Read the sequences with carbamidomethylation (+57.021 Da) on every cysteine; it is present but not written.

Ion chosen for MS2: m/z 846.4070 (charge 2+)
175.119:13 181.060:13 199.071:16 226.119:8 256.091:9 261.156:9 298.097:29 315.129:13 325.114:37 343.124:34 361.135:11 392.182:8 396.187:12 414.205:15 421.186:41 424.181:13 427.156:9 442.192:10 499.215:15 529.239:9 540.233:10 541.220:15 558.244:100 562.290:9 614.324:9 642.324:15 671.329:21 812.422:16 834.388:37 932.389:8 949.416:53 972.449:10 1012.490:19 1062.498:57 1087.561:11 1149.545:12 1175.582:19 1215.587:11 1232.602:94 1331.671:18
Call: ESGSVGLLDYIHCNK (firm)
PTMs: only the fixed ones
Calculated monoisotopic mass: 1690.7985 Da
Bonds covered: 10 of 14
Source protein: Peptidase M20 dimerisation domain-containing protein (g.20345, A0A1B6FBB2)
Location: 109-123
Precursor neutral mass: 1690.799 Da
Order not fixed by the main ion series: E1-S4, N14-K15
Fragment ions:
| m/z | ion |
|---|---|
| 261.156 | y_2 |
| 421.186 | y_3 |
| 558.244 | y_4 |
| 671.329 | y_5 |
| 834.388 | y_6 |
| 949.416 | y_7 |
| 1062.498 | y_8 |
| 1175.582 | y_9 |
| 1232.602 | y_10 |
| 1331.671 | y_11 |
| 361.135 | b_4 |
| 540.233 | y_4-18 |
| 541.220 | y_4-17 |
| 932.389 | y_7-17 |
| 1215.587 | y_10-17 |
| 199.071 | b_2-18 |
| 256.091 | b_3-18 |
| 343.124 | b_4-18 |
| 442.192 | b_5-18 |
| 499.215 | b_6-18 |
| 298.097 | int. HC |
| 392.182 | int. LDY |
| 529.239 | int. DYIH |

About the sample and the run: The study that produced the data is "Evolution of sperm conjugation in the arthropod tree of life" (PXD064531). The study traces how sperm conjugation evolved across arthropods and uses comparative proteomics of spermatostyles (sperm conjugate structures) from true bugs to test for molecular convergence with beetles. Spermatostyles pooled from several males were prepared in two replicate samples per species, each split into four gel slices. The peptides come from proteins digested with trypsin. Spectra were acquired on Orbitrap Fusion Lumos.